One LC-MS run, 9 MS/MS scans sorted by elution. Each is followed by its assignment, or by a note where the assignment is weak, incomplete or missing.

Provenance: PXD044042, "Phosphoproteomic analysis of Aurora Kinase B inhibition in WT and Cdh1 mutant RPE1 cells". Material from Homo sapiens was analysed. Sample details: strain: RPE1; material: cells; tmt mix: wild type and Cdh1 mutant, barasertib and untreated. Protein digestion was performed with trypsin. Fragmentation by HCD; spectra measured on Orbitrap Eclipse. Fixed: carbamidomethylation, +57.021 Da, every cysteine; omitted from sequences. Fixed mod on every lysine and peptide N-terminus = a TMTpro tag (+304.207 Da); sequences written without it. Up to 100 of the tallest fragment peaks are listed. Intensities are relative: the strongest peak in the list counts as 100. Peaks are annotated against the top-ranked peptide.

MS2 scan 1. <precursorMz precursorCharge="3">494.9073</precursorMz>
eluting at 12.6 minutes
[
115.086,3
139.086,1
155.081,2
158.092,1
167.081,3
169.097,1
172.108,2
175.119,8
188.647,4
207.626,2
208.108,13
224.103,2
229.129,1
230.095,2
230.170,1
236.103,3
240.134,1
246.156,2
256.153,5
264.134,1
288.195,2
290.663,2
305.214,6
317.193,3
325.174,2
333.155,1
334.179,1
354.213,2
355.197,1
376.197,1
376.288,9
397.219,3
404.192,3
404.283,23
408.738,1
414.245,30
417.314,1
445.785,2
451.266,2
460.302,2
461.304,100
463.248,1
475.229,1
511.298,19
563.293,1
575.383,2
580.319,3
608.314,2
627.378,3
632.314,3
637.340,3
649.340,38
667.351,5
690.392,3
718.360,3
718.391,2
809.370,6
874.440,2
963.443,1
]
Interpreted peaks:
y1 +R 175.119
y2 +A 246.156
y3 +A 317.193
y4 +P 414.245
y4++ 207.626
y5 +P 511.298
y5++ 256.153
b1 +V 404.283
b2 +G 461.304
b4 +PC 718.391
y1-NH3 158.092
y2-NH3 229.129
y4-NH3 397.219
y6-H3PO4 580.319
y6-H3PO4++ 290.663
y7-H3PO4 667.351
y7-H3PO4++ 334.179
b6-H3PO4 874.440
a1 376.288
a4 690.392
int. GP 155.081
int. PA 169.097
int. PAA 240.134
whole tag 305.214
Proposed sequence: VGPCSS(ph)PPAAR [95%]
Modifications: phosphorylation on S6; Formula: C53[13C]7H101N16[15N]2O21PS; Mass error: -1.5 ppm

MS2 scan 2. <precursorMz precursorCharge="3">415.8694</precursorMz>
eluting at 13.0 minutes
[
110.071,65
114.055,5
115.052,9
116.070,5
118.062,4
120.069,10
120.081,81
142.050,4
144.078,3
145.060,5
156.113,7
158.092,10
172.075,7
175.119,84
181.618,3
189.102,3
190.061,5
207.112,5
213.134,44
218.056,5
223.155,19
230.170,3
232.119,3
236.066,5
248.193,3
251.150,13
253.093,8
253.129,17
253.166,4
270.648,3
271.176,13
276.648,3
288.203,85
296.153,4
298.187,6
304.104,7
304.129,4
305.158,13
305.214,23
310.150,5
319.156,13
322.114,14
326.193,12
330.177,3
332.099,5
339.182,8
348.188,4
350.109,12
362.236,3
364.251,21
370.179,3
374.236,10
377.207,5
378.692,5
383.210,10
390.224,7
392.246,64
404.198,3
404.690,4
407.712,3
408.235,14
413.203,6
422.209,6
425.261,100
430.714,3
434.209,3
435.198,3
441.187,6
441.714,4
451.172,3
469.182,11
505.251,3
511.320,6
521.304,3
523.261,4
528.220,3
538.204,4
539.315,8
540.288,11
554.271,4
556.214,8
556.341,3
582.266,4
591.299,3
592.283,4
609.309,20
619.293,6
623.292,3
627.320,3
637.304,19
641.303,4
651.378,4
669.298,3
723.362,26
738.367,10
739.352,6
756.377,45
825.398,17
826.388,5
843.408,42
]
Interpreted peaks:
y1 +R 175.119
y2 +I 288.203
y3 +H 425.261
y3++ 213.134
y4 +D 540.288
y4++ 270.648
b1 +S 392.246
b2 +F 539.315
y1-NH3 158.092
y2-NH3 271.176
y3-NH3 408.235
y4-NH3 523.261
y5-H3PO4 609.309
y5-H3PO4++ 305.158
y6-H3PO4 756.377
y6-H3PO4++ 378.692
b2-H2O 521.304
b4-H3PO4 723.362
b5-H3PO4++ 430.714
a1 364.251
a2 511.320
p-H3PO4+++ 383.210
int. HI-CO 223.155
int. HI 251.150
int. DH 253.093
immonium H 110.071
immonium F 120.081
whole tag 305.214
Proposed sequence: SFS(ph)DHIR [99%]
Modifications: phosphorylation on S3; Formula: C45[13C]7H82N13[15N]2O18P; Mass error: -0.9 ppm; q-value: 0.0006

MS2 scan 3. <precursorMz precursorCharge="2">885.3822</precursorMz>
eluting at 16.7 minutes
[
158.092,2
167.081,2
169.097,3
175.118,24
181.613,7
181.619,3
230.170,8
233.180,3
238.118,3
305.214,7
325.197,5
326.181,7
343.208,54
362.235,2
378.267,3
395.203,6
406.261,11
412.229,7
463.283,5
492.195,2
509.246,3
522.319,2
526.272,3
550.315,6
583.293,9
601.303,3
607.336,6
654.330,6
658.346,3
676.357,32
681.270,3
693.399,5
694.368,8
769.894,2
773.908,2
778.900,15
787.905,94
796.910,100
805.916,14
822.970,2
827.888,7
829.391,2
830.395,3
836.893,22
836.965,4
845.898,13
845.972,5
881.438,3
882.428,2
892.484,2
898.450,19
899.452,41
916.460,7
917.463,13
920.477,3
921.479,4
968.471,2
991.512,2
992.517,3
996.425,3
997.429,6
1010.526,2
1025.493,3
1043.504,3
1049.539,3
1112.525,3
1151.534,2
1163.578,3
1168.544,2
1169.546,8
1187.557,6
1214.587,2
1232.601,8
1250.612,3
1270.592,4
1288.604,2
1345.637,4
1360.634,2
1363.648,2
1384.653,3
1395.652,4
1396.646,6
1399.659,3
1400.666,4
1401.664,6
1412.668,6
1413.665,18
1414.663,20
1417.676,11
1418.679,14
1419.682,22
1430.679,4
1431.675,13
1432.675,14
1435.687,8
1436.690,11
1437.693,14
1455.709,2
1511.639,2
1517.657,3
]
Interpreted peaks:
y1 +R 175.118
y3 +PA 343.208
y6 +GNS(ph) 681.270
y9 +PFA 996.425
b1 +T 406.261
b2 +G 463.283
b3 +S 550.315
b4 +G 607.336
y1-NH3 158.092
y3-H2O 325.197
y3-NH3 326.181
y4-H3PO4 412.229
y4-H2O 492.195
y5-H3PO4 526.272
y6-H3PO4 583.293
y7-H3PO4 654.330
y9-H3PO4 898.450
b5-H3PO4 676.357
b7-H3PO4 920.477
b8-H3PO4 991.512
a1 378.267
a3 522.319
whole tag 305.214
Proposed sequence: TGSGS(ph)PFAGNS(ph)PAR [99%]
Modifications: phosphorylation on S5 and phosphorylation on S11; Formula: C62[13C]7H111N19[15N]2O29P2; Mass error: -0.5 ppm

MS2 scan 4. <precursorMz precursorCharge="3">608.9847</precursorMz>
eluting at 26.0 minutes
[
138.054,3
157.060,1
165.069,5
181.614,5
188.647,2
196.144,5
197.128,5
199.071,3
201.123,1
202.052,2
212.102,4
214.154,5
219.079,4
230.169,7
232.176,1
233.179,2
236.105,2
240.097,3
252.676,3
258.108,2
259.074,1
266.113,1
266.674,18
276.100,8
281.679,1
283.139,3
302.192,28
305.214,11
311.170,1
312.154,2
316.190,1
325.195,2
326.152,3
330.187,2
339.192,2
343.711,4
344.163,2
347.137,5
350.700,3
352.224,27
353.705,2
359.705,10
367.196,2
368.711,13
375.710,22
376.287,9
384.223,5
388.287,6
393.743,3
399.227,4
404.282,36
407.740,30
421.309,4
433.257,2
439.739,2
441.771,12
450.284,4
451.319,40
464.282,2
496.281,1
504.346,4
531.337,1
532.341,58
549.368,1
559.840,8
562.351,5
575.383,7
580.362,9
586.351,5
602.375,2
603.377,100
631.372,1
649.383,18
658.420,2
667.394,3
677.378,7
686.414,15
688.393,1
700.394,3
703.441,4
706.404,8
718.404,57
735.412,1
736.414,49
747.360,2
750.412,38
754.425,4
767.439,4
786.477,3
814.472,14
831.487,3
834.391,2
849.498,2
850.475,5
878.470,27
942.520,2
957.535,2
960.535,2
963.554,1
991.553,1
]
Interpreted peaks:
y1 +K 451.319
y2 +E 580.362
y3 +S(ph) 747.360
y4 +S 834.391
b1 +V 404.282
b2 +Q 532.341
b3 +A 603.377
b4 +M(ox) 750.412
b5 +Q 878.470
b6 +I 991.553
y2-H2O 562.351
y2-H2O++ 281.679
y3-H3PO4 649.383
y3-H3PO4++ 325.195
y4-H3PO4 736.414
y4-H3PO4++ 368.711
y5-H3PO4 849.498
b3-NH3 586.351
b4-CH4SO 686.414
b5-CH4SO 814.472
a1 376.287
a2 504.346
a3 575.383
a5 850.475
a6 963.554
int. IS 201.123
int. AM(ox) 219.079
int. M(ox)Q 276.100
int. QAM(ox) 347.137
whole tag 305.214
Proposed sequence: VQAM(ox)QISS(ph)EK [95%]
Modifications: oxidation on M4 and phosphorylation on S8; Formula: C62[13C]14H132N15[15N]4O27PS; Mass error: -1.5 ppm

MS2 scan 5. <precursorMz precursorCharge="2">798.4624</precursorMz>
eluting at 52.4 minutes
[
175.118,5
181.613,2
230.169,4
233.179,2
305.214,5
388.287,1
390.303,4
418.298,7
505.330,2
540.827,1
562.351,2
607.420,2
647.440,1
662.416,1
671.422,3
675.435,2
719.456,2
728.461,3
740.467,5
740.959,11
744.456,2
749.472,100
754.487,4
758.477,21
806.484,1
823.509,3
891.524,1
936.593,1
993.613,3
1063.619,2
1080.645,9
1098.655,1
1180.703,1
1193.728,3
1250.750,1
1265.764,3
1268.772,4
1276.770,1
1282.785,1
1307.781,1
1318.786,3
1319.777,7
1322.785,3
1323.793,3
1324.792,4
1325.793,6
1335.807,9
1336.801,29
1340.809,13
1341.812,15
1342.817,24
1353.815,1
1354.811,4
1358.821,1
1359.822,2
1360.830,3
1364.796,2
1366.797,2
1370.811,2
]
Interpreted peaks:
y1 +R 175.118
y2 +K 607.420
y3 +F 754.487
b1 +L 418.298
b2 +S 505.330
b3 +G 562.351
b4 +L 675.435
y4-H3PO4 823.509
y5-H3PO4 936.593
y6-H3PO4 993.613
y7-H3PO4 1080.645
y7-H3PO4++ 540.827
b5-H3PO4 744.456
b6-H3PO4 891.524
b7-H3PO4++ 662.416
a1 390.303
a4 647.440
p-H3PO4++ 749.472
whole tag 305.214
Proposed sequence: LSGLS(ph)FKR [99%]
Modifications: phosphorylation on S5; Formula: C57[13C]14H121N14[15N]4O20P; Mass error: +0.6 ppm; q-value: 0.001

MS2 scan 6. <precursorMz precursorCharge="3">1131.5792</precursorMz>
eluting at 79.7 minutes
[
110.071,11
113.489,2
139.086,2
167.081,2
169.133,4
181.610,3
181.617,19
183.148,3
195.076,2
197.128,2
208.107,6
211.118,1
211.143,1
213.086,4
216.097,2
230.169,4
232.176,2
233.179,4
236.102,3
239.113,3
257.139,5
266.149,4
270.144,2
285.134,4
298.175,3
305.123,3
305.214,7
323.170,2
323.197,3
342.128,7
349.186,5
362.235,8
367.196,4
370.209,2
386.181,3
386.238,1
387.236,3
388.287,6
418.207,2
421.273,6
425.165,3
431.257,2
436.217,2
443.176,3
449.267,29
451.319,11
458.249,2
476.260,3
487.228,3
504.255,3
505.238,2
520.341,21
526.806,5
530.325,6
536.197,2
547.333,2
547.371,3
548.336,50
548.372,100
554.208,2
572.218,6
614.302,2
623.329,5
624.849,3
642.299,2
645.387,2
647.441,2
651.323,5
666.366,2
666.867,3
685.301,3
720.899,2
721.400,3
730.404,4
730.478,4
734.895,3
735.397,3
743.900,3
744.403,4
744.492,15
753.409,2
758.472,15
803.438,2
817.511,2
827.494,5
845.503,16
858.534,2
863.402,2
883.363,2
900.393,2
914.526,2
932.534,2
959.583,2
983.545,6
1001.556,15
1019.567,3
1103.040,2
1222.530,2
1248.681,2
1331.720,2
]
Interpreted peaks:
y1 +K 451.319
y2 +P 548.372
y3 +V 647.441
y4 +P 744.492
y5 +N 858.534
y6 +T 959.583
b1 +G 362.235
b2 +S 449.267
b3 +V 548.336
b4 +P 645.387
b5 +L 758.472
b6 +S 845.503
b7 +S 932.534
b8 +S 1019.567
b2-H2O 431.257
b3-H2O 530.325
b6-H2O 827.494
b7-H2O 914.526
b8-H2O 1001.556
a2 421.273
a3 520.341
a5 730.478
a6 817.511
int. VP-CO 169.133
int. PL-CO 183.148
int. VP 197.128
int. TH-CO 211.118
int. PL 211.143
int. PD 213.086
int. TN 216.097
int. TH 239.113
int. HF-CO 257.139
int. PPA 266.149
int. PAT 270.144
int. HF 285.134
int. PLS 298.175
int. PDE 342.128
int. PPAT 367.196
int. THF 386.181
int. PPATH 504.255
int. PPATHF 651.323
immonium H 110.071
whole tag 305.214
Proposed sequence: GSVPLSSSPPATHFPDET(ph)EITNPVPK [65%]; alternatively GSVPLSSSPPAT(ph)HFPDETEITNPVPK [15%]; alternatively GSVPLSSS(ph)PPATHFPDETEITNPVPK [10%]

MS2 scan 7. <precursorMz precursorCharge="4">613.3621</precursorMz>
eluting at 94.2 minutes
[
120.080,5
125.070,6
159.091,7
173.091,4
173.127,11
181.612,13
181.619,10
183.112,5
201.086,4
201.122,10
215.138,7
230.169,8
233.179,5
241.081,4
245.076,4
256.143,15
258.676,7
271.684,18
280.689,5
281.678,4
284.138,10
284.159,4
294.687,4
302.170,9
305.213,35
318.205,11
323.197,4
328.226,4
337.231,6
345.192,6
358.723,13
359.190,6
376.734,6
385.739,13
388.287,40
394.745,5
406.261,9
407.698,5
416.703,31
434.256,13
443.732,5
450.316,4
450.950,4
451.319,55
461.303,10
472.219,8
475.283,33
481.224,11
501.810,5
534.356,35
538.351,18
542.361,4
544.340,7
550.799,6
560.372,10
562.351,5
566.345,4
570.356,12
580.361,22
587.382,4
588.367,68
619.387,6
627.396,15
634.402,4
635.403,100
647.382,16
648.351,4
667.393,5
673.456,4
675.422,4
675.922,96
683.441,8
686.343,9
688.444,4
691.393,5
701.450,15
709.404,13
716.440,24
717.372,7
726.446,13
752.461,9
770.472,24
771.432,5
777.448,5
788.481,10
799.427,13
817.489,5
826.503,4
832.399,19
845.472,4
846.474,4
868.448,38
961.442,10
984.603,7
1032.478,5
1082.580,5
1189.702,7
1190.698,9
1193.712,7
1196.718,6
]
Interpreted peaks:
y1 +K 451.319
y2 +S 538.351
y3 +P 635.403
y3++ 318.205
y4++ +K 534.356
y5++ +W 627.396
y6++ +P 675.922
y6+++ 450.950
y7++ +T 726.446
y9++ +SL 826.503
b1 +T 406.261
b3 +S(ph)I 686.343
b4 +I 799.427
b2-H3PO4 475.283
b3-H3PO4 588.367
b4-H3PO4 701.450
b5-H3PO4 788.481
b5-H2O 868.448
b7-H2O 1082.580
a4 771.432
int. IS-CO 173.127
int. IS-H2O 183.112
int. IS 201.122
int. LT 215.138
int. PW-CO 256.143
int. PW 284.138
int. SLT-H2O 284.159
int. SLT 302.170
int. WK 619.387
int. PWK 716.440
int. TPWK 817.489
immonium W 159.091
whole tag 305.213
Proposed sequence: TS(ph)IISLTPWKPSK [98%]
Modifications: phosphorylation on S2; Formula: C92[13C]21H188N19[15N]6O31P; Mass error: +1.0 ppm; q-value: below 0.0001

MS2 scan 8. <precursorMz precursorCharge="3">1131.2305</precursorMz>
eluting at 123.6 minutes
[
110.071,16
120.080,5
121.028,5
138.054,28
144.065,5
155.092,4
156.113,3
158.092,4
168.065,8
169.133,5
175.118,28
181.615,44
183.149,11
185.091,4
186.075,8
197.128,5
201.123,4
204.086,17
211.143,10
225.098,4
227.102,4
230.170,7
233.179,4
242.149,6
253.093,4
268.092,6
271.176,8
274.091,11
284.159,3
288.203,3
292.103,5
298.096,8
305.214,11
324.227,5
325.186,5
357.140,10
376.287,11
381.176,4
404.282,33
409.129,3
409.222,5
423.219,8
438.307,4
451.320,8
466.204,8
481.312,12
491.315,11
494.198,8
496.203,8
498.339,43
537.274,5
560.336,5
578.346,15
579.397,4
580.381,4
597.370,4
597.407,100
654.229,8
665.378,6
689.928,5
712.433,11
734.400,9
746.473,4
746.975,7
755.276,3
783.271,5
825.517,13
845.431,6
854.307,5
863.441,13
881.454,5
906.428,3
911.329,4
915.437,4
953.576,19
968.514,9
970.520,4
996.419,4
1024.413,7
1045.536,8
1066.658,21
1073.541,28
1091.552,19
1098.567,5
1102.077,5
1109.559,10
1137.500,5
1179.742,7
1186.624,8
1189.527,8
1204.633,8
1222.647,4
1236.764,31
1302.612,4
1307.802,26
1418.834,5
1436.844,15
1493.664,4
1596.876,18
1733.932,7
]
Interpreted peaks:
y1 +R 175.118
y2 +L 288.203
y4 +PL 498.339
y5 +V 597.407
y6 +D 712.433
y7 +L 825.517
y8 +Q 953.576
y9 +L 1066.658
y10 +L 1179.742
y11 +G 1236.764
y12 +A 1307.802
y13 +E 1436.844
y14 +C 1596.876
y15 +H 1733.932
y19++ 1045.536
y20++ +L 1102.077
b1 +V 404.282
b2 +S 491.315
b3 +S 578.346
b4 +S 665.378
b8 1189.527
b9 +L 1302.612
y1-NH3 158.092
y2-NH3 271.176
y4-NH3 481.312
y5-NH3 580.381
y13-H2O 1418.834
b3-H2O 560.336
b5-H3PO4 734.400
b6-H3PO4 863.441
b8-H3PO4 1091.552
b9-H3PO4 1204.633
a1 376.287
p-H3PO4+++ 1098.567
int. VP-CO 169.133
int. LP-CO 183.149
int. PS 185.091
int. VP 197.128
int. LP 211.143
int. DH-CO 225.098
int. LQ 242.149
int. DH 253.093
int. HC 298.096
int. PLL 324.227
int. PSGD 357.140
int. PSGDH 494.198
int. PSGDHC 654.229
immonium H 110.071
whole tag 305.214
Proposed sequence: VSSSS(ph)ELDLPSGDHCEAGLLQLDVPLLR [95%]
Modifications: phosphorylation on S5; Formula: C136[13C]7H237N36[15N]2O52PS; Mass error: -0.2 ppm; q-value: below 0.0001

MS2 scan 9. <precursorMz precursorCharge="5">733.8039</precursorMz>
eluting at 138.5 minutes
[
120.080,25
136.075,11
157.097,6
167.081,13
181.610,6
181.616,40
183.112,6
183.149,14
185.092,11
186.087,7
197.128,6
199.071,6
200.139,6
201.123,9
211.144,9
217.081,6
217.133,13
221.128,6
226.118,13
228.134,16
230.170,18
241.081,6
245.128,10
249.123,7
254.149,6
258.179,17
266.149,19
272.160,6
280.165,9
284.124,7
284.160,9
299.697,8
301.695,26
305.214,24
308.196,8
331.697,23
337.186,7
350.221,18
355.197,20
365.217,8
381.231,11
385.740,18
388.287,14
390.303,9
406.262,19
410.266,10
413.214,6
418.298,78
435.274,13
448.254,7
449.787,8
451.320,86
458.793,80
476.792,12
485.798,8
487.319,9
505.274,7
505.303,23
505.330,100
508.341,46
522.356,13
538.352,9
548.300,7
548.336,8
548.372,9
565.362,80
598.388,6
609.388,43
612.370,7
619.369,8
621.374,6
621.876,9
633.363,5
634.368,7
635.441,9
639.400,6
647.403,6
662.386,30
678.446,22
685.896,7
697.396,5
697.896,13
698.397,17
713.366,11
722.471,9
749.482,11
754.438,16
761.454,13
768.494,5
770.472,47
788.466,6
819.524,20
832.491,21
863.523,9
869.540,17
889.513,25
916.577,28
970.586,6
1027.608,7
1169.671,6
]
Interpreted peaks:
y1 +K 451.320
y2 +G 508.341
y3 +T 609.388
y4 +L 722.471
y5 +P 819.524
y5++ 410.266
y6 +P 916.577
y6++ 458.793
b1 +L 418.298
b3 +PM(ox) 662.386
b4 +V 761.454
b5 +A 832.491
b6 +G 889.513
y6-H2O++ 449.787
y7-NH3 970.586
y7-NH3++ 485.798
b3-CH4SO 598.388
b5-CH4SO 768.494
a1 390.303
int. AGP 226.118
int. VAG 228.134
int. LTG-H2O 254.149
int. APP 266.149
int. LTG 272.160
int. PSV 284.160
int. PPL 308.196
int. PSVA 355.197
immonium F 120.080
whole tag 305.214
Proposed sequence: LPM(ox)VAGPLS(ph)PQLLTSPFPSVASSAPPLTGK [90%]
Modifications: oxidation on M3 and phosphorylation on S9; Formula: C152[13C]14H273N34[15N]4O49PS; Mass error: -0.5 ppm; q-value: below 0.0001
Apparently also in the isolation window: TVPPAVTGITFLSGGQSEEEASINLNAINK (5+, m/z 734.00): b2 505.330, y2 565.362, y3 678.446, y4 749.482, b5 770.472, y5 863.523, b6 869.540, b8 1027.608